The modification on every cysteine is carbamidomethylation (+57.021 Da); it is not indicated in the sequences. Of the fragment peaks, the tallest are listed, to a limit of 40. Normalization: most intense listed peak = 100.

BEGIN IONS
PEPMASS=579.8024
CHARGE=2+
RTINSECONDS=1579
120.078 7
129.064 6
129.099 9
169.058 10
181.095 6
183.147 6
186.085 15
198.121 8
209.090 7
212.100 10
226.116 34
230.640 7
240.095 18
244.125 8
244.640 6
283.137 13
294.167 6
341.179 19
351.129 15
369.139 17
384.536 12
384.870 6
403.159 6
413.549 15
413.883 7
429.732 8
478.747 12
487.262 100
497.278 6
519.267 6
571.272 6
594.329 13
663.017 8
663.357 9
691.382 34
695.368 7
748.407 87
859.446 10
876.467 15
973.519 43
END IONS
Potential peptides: {"GQPQGPPRPPQ": "99%"}
Modified residues: none
Calculated mass: 1157.5942 Da
Precursor error: -3.4 ppm
Bond coverage: 8 of 10
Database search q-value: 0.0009
Order taken from the database: G1-Q2, P10-Q11
Labelled peaks:
mz,ion
244.125,y2
341.179,y3
497.278,y4
594.329,y5
691.382,y6
748.407,y7
876.467,y8
973.519,y9
487.262,y9^2
186.085,b2
283.137,b3
129.064,y1-H2O
226.116,y2-H2O
859.446,y8-NH3
478.747,y9-NH3^2
169.058,b2-NH3

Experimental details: The specimen is from Homo sapiens. Sample conditions: material: tear fluid; extract: endogenous peptides (10 kDa filtrate). No digest: the peptides were measured without adding a protease. Acquired on Orbitrap Eclipse with HCD.